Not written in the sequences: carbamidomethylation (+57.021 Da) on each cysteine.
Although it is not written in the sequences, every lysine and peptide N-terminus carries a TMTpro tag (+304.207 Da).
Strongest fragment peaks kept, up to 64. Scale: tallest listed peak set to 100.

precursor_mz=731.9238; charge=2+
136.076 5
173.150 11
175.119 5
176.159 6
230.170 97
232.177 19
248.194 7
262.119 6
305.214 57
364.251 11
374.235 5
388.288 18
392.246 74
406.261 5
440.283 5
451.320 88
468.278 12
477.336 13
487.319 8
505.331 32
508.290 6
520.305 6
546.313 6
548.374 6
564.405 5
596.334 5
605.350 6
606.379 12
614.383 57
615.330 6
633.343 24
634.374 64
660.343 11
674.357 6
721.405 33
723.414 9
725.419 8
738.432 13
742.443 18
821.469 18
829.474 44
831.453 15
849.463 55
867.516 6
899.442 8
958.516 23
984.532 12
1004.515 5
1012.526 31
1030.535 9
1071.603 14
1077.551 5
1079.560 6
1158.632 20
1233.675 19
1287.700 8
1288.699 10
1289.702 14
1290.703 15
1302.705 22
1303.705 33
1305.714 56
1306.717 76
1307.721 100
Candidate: SIESQYK
Confidence: moderate, 65%
Other candidates: SLESQYK, very low, 35%
Leucine and isoleucine cannot be told apart here.
Measured neutral mass: 1461.833 Da
Annotation, taking the likeliest candidate:
* 451.320 = y1
* 392.246 = b1
* 634.374 = b3
* 614.383 = y2
* 305.214 = intact tag
* 849.463 = b5
* 829.474 = y4
* 721.405 = b4
* 505.331 = b2
* 1012.526 = b6
* 958.516 = y5
* 821.469 = a5
* 742.443 = y3
* 831.453 = b5-18
* 1071.603 = y6
* 477.336 = a2
* 984.532 = a6
* 606.379 = a3
* 364.251 = a1
* 723.414 = prec-17^2
* 487.319 = b2-18
* 725.419 = y3-17
* 136.076 = imm Y

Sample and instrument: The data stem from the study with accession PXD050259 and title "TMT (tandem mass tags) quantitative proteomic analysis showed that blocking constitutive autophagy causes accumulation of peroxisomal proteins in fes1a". Taxon: Arabidopsis thaliana. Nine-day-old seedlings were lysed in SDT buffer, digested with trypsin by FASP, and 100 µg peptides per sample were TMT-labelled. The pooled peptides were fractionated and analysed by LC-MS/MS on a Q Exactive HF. Sample conditions: material: seedlings; medium: MS solid medium. Protein cleavage by trypsin. The peptide ions were fragmented by HCD; the mass spectrometer was Q Exactive HF.